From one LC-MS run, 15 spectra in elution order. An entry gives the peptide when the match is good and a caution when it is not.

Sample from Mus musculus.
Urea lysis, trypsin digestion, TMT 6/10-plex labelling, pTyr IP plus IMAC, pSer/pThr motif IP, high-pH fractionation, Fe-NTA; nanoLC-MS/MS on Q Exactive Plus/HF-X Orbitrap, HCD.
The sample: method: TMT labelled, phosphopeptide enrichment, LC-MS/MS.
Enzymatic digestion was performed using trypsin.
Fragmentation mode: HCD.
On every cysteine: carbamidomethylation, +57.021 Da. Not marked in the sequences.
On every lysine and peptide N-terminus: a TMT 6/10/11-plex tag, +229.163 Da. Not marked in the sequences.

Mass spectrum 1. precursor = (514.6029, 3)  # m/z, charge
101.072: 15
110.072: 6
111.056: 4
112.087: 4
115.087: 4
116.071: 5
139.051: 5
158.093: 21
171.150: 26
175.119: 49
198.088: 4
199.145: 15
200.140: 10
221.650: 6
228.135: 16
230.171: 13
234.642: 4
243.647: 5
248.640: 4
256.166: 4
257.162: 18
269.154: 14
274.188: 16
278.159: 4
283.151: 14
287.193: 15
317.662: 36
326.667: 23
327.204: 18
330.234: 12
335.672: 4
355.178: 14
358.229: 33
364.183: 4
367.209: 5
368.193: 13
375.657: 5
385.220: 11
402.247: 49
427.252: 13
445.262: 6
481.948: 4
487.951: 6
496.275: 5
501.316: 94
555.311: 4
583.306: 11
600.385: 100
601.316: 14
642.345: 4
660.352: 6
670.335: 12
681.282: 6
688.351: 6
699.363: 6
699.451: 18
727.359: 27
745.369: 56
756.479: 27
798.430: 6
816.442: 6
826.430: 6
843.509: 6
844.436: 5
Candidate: GASS[Phospho]SSGVVVQVR
P(correct): 55%
Lower-ranked matches: GASSS[Phospho]SGVVVQVR 35%; GAS[Phospho]SSSGVVVQVR 10%
Same sequence; the site is what is uncertain.
Matched peaks (best match): [(600.385, "y5"), (501.316, "y4"), (745.369, "b7-98"), (402.247, "y3"), (175.119, "y1"), (358.229, "b2"), (756.479, "y7"), (171.150, "int. VV-28"), (158.093, "y1-17"), (699.451, "y6"), (327.204, "int. VVQ"), (257.162, "y2-17"), (228.135, "int. VQ"), (274.188, "y2"), (101.072, "imm(Q)"), (199.145, "int. VV"), (287.193, "b1"), (601.316, "b5-98"), (427.252, "b3-18"), (230.171, "tag ion"), (330.234, "a2"), (385.220, "y3-17"), (200.140, "int. VQ-28"), (843.509, "y8"), (688.351, "b6-98"), (681.282, "b5-18"), (445.262, "b3"), (844.436, "b8-98"), (256.166, "int. GVV"), (481.948, "precursor-98^3"), (112.087, "imm(R-17)")]

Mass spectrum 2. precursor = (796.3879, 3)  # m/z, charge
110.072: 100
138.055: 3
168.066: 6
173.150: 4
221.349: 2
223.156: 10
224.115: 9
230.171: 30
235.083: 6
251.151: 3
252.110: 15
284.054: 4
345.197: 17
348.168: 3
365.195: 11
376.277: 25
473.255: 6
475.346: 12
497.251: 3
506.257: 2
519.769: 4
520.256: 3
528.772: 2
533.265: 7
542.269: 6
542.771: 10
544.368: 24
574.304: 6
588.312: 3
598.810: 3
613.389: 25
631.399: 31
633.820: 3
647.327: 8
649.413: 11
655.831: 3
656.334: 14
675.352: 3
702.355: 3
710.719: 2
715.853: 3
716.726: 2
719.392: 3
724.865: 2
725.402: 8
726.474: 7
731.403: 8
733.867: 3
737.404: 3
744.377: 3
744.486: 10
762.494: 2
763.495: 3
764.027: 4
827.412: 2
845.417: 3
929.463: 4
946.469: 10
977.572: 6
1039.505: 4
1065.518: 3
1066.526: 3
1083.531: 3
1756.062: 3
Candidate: DQTTS[Phospho]TTHINHISS[Phospho]VK
P(correct): 55%
Lower-ranked matches: DQTTST[Phospho]THINHISS[Phospho]VK 20%; DQTTSTT[Phospho]HINHISS[Phospho]VK 20%
Same sequence; the site is what is uncertain.
Matched peaks (best match): [(110.072, "imm(H)"), (631.399, "y4-98"), (230.171, "tag ion"), (376.277, "y1"), (544.368, "y3-98"), (345.197, "b1"), (252.110, "int. NH"), (475.346, "y2"), (365.195, "y4^2"), (946.469, "b7-98"), (223.156, "int. HI-28"), (744.486, "y5-98"), (224.115, "int. NH-28"), (542.269, "b8-98^2"), (473.255, "b2"), (574.304, "b3"), (744.377, "b5-98"), (251.151, "int. HI"), (845.417, "b6-98"), (655.831, "b10-98^2"), (675.352, "b4"), (1083.531, "b8-98"), (598.810, "b9-98^2")]

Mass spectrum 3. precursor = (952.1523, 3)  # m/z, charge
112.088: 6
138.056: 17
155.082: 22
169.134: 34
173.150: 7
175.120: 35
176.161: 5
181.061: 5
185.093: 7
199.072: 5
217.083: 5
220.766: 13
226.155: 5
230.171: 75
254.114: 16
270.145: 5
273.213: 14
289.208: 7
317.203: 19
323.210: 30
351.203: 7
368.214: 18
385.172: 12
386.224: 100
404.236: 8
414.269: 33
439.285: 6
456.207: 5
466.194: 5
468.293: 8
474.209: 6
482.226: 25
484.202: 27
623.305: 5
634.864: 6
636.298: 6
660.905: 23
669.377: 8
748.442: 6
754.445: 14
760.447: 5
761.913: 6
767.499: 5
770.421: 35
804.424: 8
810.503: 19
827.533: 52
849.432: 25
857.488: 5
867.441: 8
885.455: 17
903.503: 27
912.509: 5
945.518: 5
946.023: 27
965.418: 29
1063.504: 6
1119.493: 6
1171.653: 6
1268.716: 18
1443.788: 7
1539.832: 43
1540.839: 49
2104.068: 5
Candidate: SS[Phospho]PPATDPGPVPSSPSQEPPTKR
P(correct): 45%
Lower-ranked matches: SSPPAT[Phospho]DPGPVPSSPSQEPPTKR 40%
Same sequence; the site is what is uncertain.
Matched peaks (best match): [(386.224, "b2-98"), (230.171, "tag ion"), (827.533, "y5"), (1540.839, "y12 iso1"), (1539.832, "y12"), (770.421, "y12^2"), (175.120, "y1"), (414.269, "y5^2"), (965.418, "b7"), (484.202, "b2"), (482.226, "int. PPATD"), (155.082, "int. PG"), (317.203, "b1"), (810.503, "y5-17"), (1268.716, "y9"), (385.172, "int. PATD"), (867.441, "b7-98"), (669.377, "y10-18^2"), (351.203, "int. PGPV"), (185.093, "int. PS"), (289.208, "a1"), (636.298, "int. PSQEPP"), (761.913, "y12-17^2"), (634.864, "y9^2"), (1171.653, "y8"), (1119.493, "b9"), (112.088, "imm(R-17)"), (199.072, "int. TD-18"), (466.194, "b2-18"), (217.083, "int. TD"), (945.518, "y16^2"), (270.145, "int. PAT"), (456.207, "a2")]

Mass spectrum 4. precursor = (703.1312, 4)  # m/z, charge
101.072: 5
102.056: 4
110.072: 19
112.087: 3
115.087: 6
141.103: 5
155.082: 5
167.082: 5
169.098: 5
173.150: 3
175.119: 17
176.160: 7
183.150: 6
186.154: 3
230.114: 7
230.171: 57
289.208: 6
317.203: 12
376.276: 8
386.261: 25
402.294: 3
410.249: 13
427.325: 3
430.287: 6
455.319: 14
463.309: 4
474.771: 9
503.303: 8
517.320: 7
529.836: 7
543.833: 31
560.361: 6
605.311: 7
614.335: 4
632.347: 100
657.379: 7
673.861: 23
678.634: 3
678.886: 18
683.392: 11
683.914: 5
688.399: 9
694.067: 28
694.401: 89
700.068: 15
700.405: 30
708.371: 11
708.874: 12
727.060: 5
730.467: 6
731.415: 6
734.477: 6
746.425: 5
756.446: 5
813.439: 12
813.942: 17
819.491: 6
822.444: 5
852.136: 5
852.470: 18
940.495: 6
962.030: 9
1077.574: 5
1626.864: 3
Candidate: SLSDPKPLS[Phospho]PTAEESAKER
P(correct): 98%
Matched peaks: [(632.347, "b4"), (230.171, "tag ion"), (543.833, "b6^2"), (673.861, "y10^2"), (175.119, "y1"), (813.942, "y13-98^2 iso1"), (410.249, "y5^2"), (813.439, "y13-98^2"), (708.874, "y11-98^2 iso1"), (317.203, "b1"), (708.371, "y11-98^2"), (474.771, "y6^2"), (657.379, "int. SDPK"), (517.320, "b3"), (289.208, "a1"), (819.491, "y5"), (430.287, "b2"), (1077.574, "y7"), (822.444, "b11-18^2"), (102.056, "imm(E)"), (614.335, "b4-18"), (402.294, "a2"), (678.634, "precursor-98^4"), (112.087, "imm(R-17)")]

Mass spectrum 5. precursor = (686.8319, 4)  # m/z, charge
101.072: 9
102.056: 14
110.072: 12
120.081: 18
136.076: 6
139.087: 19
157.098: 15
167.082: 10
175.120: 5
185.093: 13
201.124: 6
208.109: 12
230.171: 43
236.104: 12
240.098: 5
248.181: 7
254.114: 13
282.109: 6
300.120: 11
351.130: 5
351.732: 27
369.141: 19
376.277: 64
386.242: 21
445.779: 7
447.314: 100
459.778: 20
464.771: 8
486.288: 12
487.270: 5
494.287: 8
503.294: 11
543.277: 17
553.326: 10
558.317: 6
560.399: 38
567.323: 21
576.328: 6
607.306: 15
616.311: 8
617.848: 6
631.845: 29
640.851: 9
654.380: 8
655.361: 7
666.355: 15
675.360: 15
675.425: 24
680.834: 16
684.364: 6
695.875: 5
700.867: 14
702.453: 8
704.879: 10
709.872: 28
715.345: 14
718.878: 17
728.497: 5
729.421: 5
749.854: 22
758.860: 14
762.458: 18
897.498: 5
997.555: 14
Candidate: KDS[Phospho]FSQESSPSS[Phospho]PSDLAK
P(correct): 80%
Lower-ranked matches: KDS[Phospho]FSQESS[Phospho]PSSPSDLAK 10%
Same sequence; the site is what is uncertain.
Matched peaks (best match): [(447.314, "y2"), (376.277, "y1"), (230.171, "tag ion"), (560.399, "y3"), (631.845, "b7-98^2"), (351.732, "b2^2"), (675.425, "y4"), (567.323, "b6-98^2"), (386.242, "b3-98^2"), (459.778, "b4-98^2"), (762.458, "y5"), (120.081, "imm(F)"), (718.878, "b9-98^2"), (543.277, "b5-18^2"), (680.834, "b7^2"), (157.098, "int. SP-28"), (607.306, "b6-18^2"), (675.360, "b8-98^2"), (715.345, "b8-18^2"), (758.860, "b9-18^2"), (102.056, "imm(E)"), (185.093, "int. SP"), (300.120, "int. PSD"), (503.294, "b5-98^2"), (167.082, "int. SP-18"), (101.072, "imm(Q)"), (616.311, "b6^2"), (464.771, "y7-98^2"), (702.453, "b2"), (282.109, "int. PSD-18")]

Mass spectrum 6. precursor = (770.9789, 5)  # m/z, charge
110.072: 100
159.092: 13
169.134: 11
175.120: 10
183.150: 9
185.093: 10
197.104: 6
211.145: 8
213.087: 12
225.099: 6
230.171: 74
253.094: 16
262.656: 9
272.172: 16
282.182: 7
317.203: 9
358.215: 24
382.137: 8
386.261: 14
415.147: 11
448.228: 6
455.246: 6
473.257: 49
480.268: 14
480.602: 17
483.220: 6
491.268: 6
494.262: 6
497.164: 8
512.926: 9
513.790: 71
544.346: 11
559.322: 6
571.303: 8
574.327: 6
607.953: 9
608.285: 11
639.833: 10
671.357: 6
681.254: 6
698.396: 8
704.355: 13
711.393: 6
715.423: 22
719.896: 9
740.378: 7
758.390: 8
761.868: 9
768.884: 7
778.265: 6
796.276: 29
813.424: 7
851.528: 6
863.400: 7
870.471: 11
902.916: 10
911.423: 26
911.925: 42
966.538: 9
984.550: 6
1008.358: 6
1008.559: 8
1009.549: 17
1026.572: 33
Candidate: SSS[Phospho]PTSHWKPLAPDPSDDEHDPVDSISRPR
P(correct): 30%
Lower-ranked matches: SSSPT[Phospho]SHWKPLAPDPSDDEHDPVDSISRPR 30%; SSSPTS[Phospho]HWKPLAPDPSDDEHDPVDSISRPR 25%; SS[Phospho]SPTSHWKPLAPDPSDDEHDPVDSISRPR 10%
Same sequence; the site is what is uncertain.
Matched peaks (best match): [(110.072, "imm(H)"), (230.171, "tag ion"), (513.790, "y9^2"), (473.257, "b3-98"), (911.925, "y16^2 iso1"), (1026.572, "y9"), (911.423, "y16^2"), (358.215, "y6^2"), (715.423, "y6"), (1009.549, "y9-17"), (253.094, "int. HD"), (272.172, "y2"), (159.092, "imm(W)"), (704.355, "y12^2"), (213.087, "int. PD"), (415.147, "int. DPSD"), (608.285, "y16^3 iso1"), (544.346, "int. WK"), (185.093, "int. PS"), (175.120, "y1"), (639.833, "y11^2"), (902.916, "y16-17^2"), (183.150, "int. PL-28"), (761.868, "y13^2"), (512.926, "b9^3"), (607.953, "y16^3"), (317.203, "b1"), (966.538, "int. PTSHWK"), (719.896, "b9-98^2"), (758.390, "b6-98"), (211.145, "int. PL"), (382.137, "int. DEH"), (698.396, "y6-17"), (497.164, "int. DDEH"), (1008.559, "y9-18"), (571.303, "y10^2"), (813.424, "y7-17"), (768.884, "b9^2"), (282.182, "int. PLA"), (494.262, "int. PLAPD"), (448.228, "b7-98^2"), (225.099, "int. SH"), (681.254, "int. PSDDEH"), (671.357, "b5-98"), (197.104, "int. SH-28")]

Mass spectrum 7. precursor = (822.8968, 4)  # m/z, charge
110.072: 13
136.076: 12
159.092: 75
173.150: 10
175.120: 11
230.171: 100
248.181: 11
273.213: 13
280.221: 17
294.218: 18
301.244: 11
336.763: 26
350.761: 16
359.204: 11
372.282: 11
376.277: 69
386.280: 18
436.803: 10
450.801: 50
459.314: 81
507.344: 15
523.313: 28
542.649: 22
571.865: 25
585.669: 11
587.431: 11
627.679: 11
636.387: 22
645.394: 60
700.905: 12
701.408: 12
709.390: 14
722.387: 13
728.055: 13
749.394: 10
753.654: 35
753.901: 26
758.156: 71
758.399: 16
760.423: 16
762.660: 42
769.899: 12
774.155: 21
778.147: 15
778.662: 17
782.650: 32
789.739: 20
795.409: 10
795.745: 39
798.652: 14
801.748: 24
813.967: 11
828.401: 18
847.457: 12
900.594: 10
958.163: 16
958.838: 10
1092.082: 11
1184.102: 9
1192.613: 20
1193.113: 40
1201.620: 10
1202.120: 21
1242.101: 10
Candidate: KIAELEEERSQGSTS[Phospho]NS[Phospho]DWM[Oxidation]K
P(correct): 15%
Lower-ranked matches: KIAELEEERSQGS[Phospho]TSNS[Phospho]DWM[Oxidation]K 15%; KIAELEEERS[Phospho]QGS[Phospho]TSNSDWM[Oxidation]K 10%; KIAELEEERSQGST[Phospho]SNS[Phospho]DWM[Oxidation]K 10%
Same sequence; the site is what is uncertain.
Matched peaks (best match): [(230.171, "tag ion"), (459.314, "y2-64"), (159.092, "imm(W)"), (376.277, "y1"), (645.394, "y3-64"), (450.801, "b4^2"), (523.313, "y2"), (571.865, "b6^2"), (636.387, "b7^2"), (386.280, "b3^2"), (294.218, "b1^2"), (760.423, "y4-64"), (350.761, "b2^2"), (507.344, "b5^2"), (709.390, "y3"), (701.408, "b8^2 iso1"), (700.905, "b8^2"), (813.967, "b10-17^2"), (587.431, "b1"), (900.594, "b4")]

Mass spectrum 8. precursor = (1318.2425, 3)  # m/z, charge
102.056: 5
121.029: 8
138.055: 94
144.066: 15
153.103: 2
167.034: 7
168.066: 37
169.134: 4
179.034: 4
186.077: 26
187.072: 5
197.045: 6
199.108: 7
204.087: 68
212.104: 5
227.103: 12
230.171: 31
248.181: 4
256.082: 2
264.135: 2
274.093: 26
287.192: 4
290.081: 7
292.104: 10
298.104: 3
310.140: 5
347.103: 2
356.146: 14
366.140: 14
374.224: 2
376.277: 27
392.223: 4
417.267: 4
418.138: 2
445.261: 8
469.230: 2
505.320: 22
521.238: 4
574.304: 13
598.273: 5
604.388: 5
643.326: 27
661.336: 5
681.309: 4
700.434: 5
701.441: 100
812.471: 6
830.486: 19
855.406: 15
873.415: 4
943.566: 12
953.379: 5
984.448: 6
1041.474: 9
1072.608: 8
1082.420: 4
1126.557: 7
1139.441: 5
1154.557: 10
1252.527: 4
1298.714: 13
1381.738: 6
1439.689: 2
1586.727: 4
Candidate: GSAES[Phospho]PDEGITTTEGEGECEQT[Phospho]PEELEPVEK
P(correct): 95%
Matched peaks: [(701.441, "y4"), (230.171, "tag ion"), (643.326, "b5-98"), (376.277, "y1"), (505.320, "y2"), (830.486, "y5"), (855.406, "b7-98"), (356.146, "int. PEE"), (1298.714, "y9"), (574.304, "b4"), (943.566, "y6"), (227.103, "int. PE"), (1154.557, "b10-98"), (1041.474, "b9-98"), (1072.608, "y7"), (445.261, "b3"), (199.108, "int. PE-28"), (290.081, "int. EC"), (984.448, "b8-98"), (812.471, "y5-18"), (1381.738, "y10-98"), (1139.441, "b9"), (102.056, "imm(E)"), (598.273, "int. PEELE"), (187.072, "int. EG"), (604.388, "y3"), (953.379, "b7"), (417.267, "a3"), (287.192, "b1"), (1252.527, "b10"), (1082.420, "b8"), (1586.727, "b14-98"), (347.103, "int. GEC"), (469.230, "int. PEEL"), (374.224, "b2"), (418.138, "int. CEQ")]

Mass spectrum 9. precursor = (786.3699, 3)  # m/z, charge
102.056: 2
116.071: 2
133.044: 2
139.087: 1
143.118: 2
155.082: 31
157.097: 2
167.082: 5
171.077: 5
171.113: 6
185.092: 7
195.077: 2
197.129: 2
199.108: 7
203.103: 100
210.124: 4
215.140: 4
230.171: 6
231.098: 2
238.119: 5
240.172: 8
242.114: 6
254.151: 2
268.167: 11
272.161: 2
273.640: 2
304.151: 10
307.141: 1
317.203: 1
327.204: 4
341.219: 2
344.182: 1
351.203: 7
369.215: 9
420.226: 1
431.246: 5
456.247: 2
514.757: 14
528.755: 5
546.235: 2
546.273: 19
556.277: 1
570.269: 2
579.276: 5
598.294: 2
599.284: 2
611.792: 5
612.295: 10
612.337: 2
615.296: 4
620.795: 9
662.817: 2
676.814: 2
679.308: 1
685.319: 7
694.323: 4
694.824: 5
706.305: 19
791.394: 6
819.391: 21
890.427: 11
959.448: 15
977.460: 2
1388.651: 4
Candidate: SNDCLAS[Phospho]PTTELTSPGLTPS
P(correct): 75%
Lower-ranked matches: SNDCLASPT[Phospho]TELTSPGLTPS 10%
Same sequence; the site is what is uncertain.
Matched peaks (best match): [(203.103, "y2"), (155.082, "int. PG"), (819.391, "b5"), (546.273, "b3"), (706.305, "b4"), (959.448, "b7-98"), (268.167, "int. PGL"), (890.427, "b6"), (304.151, "y3"), (369.215, "int. PGLT"), (199.108, "int. PT"), (185.092, "y2-18"), (791.394, "a5"), (230.171, "tag ion"), (171.113, "int. GL"), (242.114, "int. SPG"), (431.246, "b2"), (215.140, "int. LT"), (231.098, "int. TE"), (133.044, "imm(C(cam))"), (254.151, "int. GLT-18"), (272.161, "int. GLT"), (456.247, "y5-18"), (143.118, "int. GL-28"), (102.056, "imm(E)"), (197.129, "int. LT-18"), (344.182, "int. TEL"), (317.203, "b1")]

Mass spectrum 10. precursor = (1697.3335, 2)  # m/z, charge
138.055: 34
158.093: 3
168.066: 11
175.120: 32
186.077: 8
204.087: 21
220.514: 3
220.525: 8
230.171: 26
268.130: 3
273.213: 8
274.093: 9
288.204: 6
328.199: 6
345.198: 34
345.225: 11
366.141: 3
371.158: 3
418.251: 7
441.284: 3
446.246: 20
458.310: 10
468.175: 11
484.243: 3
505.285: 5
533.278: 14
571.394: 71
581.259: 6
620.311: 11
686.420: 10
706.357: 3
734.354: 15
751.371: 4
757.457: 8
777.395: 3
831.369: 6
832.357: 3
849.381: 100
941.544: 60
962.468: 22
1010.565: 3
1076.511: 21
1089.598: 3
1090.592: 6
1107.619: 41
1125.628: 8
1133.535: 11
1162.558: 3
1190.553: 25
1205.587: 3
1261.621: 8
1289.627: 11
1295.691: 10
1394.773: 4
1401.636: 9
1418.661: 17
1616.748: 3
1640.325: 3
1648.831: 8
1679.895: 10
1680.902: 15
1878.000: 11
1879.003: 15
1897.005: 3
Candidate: DTSSNDINGGVEPTPSTVSTPS[Phospho]PSADLLGLR
P(correct): 95%
Matched peaks: [(849.381, "b6"), (571.394, "y5"), (941.544, "y9"), (1107.619, "y11-98"), (345.198, "b1"), (175.120, "y1"), (230.171, "tag ion"), (1190.553, "b10"), (962.468, "b7"), (1076.511, "b8"), (446.246, "b2"), (1418.661, "b12"), (1680.902, "y17-98 iso1"), (734.354, "b5"), (1879.003, "y19-98 iso1"), (533.278, "b3"), (620.311, "b4"), (1133.535, "b9"), (1878.000, "y19-98"), (1289.627, "b11"), (345.225, "y3"), (458.310, "y4"), (686.420, "y6"), (1679.895, "y17-98"), (1295.691, "y13-98"), (1401.636, "b12-17"), (757.457, "y7"), (1261.621, "a11"), (418.251, "a2"), (328.199, "y3-17"), (831.369, "b6-18"), (288.204, "y2"), (505.285, "a3"), (1394.773, "y14-98"), (484.243, "int. PTPST"), (832.357, "b6-17"), (1162.558, "a10"), (1205.587, "y11"), (1010.565, "y10-98"), (371.158, "int. PSAD"), (706.357, "a5"), (158.093, "y1-17"), (441.284, "y4-17")]

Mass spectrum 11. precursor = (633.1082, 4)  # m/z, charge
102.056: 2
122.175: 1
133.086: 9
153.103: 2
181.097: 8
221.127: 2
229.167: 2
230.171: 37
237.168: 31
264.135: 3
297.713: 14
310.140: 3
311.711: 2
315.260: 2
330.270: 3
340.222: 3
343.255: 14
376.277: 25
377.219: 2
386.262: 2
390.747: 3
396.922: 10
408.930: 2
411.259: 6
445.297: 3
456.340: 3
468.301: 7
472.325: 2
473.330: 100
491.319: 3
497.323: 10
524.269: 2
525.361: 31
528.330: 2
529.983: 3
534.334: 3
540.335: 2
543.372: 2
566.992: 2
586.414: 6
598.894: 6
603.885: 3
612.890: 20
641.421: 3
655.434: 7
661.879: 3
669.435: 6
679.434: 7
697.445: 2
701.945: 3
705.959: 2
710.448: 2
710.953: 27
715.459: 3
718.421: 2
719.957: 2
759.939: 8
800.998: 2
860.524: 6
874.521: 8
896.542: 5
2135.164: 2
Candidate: LLS[Phospho]PGTSKIT[Phospho]PTELPK
P(correct): 85%
Lower-ranked matches: LLS[Phospho]PGTSKITPT[Phospho]ELPK 10%
Same sequence; the site is what is uncertain.
Matched peaks (best match): [(473.330, "y2"), (230.171, "tag ion"), (525.361, "b3-98"), (237.168, "y2^2"), (376.277, "y1"), (612.890, "b8-98^2"), (343.255, "b1"), (759.939, "b10-98^2"), (679.434, "b5-98"), (669.435, "b9-98^2"), (586.414, "y3"), (456.340, "b2"), (715.459, "y4"), (661.879, "b8^2"), (445.297, "int. SK"), (718.421, "b9^2"), (697.445, "y4-18"), (102.056, "imm(E)"), (315.260, "a1")]

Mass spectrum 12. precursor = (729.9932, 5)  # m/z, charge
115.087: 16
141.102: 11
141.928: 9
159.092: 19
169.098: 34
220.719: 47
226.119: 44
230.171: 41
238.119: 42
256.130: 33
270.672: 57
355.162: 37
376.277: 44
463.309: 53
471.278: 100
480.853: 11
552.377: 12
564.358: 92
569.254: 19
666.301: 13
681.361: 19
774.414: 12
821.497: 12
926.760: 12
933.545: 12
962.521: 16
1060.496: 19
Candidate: SAT[Phospho]PPPAEPASLPQEPPKAFSWASVTSK
P(correct): 75%
Lower-ranked matches: S[Phospho]ATPPPAEPASLPQEPPKAFSWASVTSK 15%
Same sequence; the site is what is uncertain.
Matched peaks (best match): [(471.278, "b3-98"), (564.358, "y3"), (463.309, "y2"), (376.277, "y1"), (226.119, "int. PQ"), (238.119, "int. PAS-18"), (230.171, "tag ion"), (355.162, "int. PQE"), (169.098, "int. PA"), (256.130, "int. PAS"), (1060.496, "b8"), (569.254, "b3"), (159.092, "imm(W)"), (962.521, "b8-98"), (666.301, "b4"), (821.497, "y6"), (141.102, "int. PA-28")]

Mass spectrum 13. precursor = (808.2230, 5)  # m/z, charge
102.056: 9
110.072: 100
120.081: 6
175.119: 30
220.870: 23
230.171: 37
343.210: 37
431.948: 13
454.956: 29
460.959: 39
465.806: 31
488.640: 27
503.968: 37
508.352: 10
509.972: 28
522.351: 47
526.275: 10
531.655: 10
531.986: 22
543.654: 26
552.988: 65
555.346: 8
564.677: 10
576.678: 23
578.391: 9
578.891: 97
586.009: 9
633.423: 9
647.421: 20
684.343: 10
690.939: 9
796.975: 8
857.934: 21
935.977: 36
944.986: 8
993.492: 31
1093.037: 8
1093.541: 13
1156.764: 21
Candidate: KLETLLHSM[Oxidation]EVAQNGVAKEEGTGESAGGS[Phospho]PAR
P(correct): 85%
Matched peaks: [(110.072, "imm(H)"), (578.891, "b6^2"), (552.988, "b10^3"), (522.351, "b5^2"), (460.959, "b8^3"), (230.171, "tag ion"), (343.210, "y3"), (935.977, "y18-98^2"), (465.806, "b4^2"), (175.119, "y1"), (509.972, "b9^3"), (1156.764, "b6"), (857.934, "y16-98^2"), (647.421, "b7^2"), (431.948, "b7^3"), (684.343, "y8-98"), (526.275, "y6-98"), (102.056, "imm(E)"), (586.009, "b11^3"), (690.939, "b8^2")]

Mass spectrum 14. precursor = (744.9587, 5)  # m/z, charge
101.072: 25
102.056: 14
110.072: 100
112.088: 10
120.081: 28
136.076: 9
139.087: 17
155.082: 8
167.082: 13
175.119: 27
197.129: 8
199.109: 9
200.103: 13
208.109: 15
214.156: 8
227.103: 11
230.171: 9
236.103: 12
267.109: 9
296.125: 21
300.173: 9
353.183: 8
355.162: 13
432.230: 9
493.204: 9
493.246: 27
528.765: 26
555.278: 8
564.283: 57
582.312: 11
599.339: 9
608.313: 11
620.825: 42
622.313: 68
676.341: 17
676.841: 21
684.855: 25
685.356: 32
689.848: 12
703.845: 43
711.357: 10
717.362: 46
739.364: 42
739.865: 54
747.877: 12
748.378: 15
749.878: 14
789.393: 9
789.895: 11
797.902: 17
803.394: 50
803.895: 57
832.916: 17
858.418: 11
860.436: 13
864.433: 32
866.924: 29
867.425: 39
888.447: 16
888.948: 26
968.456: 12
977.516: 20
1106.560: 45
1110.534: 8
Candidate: DSLGDFIEHYAQLGPSS[Phospho]PEQLAAGAEEGGGPRR
P(correct): 80%
Lower-ranked matches: DSLGDFIEHYAQLGPS[Phospho]SPEQLAAGAEEGGGPRR 15%
Same sequence; the site is what is uncertain.
Matched peaks (best match): [(110.072, "imm(H)"), (622.313, "b9^2"), (564.283, "y12^2"), (803.895, "b12^2 iso1"), (739.865, "b11^2 iso1"), (803.394, "b12^2"), (717.362, "b5"), (1106.560, "b8"), (703.845, "b10^2"), (620.825, "y13^2"), (739.364, "b11^2"), (864.433, "b6"), (685.356, "y14^2 iso1"), (120.081, "imm(F)"), (175.119, "y1"), (493.246, "y10^2"), (888.948, "b14^2 iso1"), (528.765, "y11^2"), (101.072, "imm(Q)"), (684.855, "y14^2"), (676.841, "y14-17^2 iso1"), (977.516, "b7"), (797.902, "y16^2"), (676.341, "y14-17^2"), (888.447, "b14^2"), (102.056, "imm(E)"), (355.162, "int. PEQ"), (200.103, "int. AQ"), (968.456, "y10-17"), (789.895, "y16-17^2 iso1"), (582.312, "y6-17"), (227.103, "int. PE"), (112.088, "imm(R-17)"), (711.357, "y7-17"), (230.171, "tag ion"), (199.109, "int. PE-28"), (432.230, "b2"), (789.393, "y16-17^2"), (267.109, "int. EH"), (599.339, "y6"), (300.173, "y6^2"), (136.076, "imm(Y)"), (155.082, "int. GP"), (1110.534, "y12-17"), (555.278, "y12-18^2")]

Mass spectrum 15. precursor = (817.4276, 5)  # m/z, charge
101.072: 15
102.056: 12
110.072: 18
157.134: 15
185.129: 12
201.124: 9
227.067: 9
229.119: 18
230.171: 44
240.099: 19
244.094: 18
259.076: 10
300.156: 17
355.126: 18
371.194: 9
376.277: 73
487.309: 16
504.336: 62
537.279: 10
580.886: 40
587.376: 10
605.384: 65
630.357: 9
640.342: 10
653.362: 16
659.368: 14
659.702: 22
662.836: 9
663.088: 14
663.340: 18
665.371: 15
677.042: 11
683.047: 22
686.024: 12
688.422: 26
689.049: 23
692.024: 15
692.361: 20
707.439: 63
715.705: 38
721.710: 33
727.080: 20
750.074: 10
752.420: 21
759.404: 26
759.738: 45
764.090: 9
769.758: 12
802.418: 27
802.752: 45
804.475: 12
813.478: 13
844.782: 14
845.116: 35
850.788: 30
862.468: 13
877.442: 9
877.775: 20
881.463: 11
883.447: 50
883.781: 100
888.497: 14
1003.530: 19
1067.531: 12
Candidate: KKSEPSS[Phospho]PDHGSSAIEQDLAALDAEM[Oxidation]TQK
P(correct): 80%
Lower-ranked matches: KKSEPS[Phospho]SPDHGSSAIEQDLAALDAEM[Oxidation]TQK 15%
Same sequence; the site is what is uncertain.
Matched peaks (best match): [(883.781, "b18^3 iso1"), (376.277, "y1"), (605.384, "y3"), (707.439, "b7-98^2"), (504.336, "y2"), (883.447, "b18^3"), (802.752, "b16^3 iso1"), (759.738, "b15^3 iso1"), (230.171, "tag ion"), (580.886, "b4^2"), (721.710, "b14^3"), (802.418, "b16^3"), (759.404, "b15^3"), (688.422, "y4-64"), (752.420, "y4"), (1003.530, "y7-64"), (110.072, "imm(H)"), (300.156, "int. DLA"), (487.309, "y2-17"), (101.072, "imm(Q)"), (888.497, "y6-64"), (813.478, "b9-98^2"), (862.468, "b9^2"), (1067.531, "y7"), (102.056, "imm(E)"), (881.463, "y5"), (587.376, "y3-18"), (371.194, "int. IEQ")]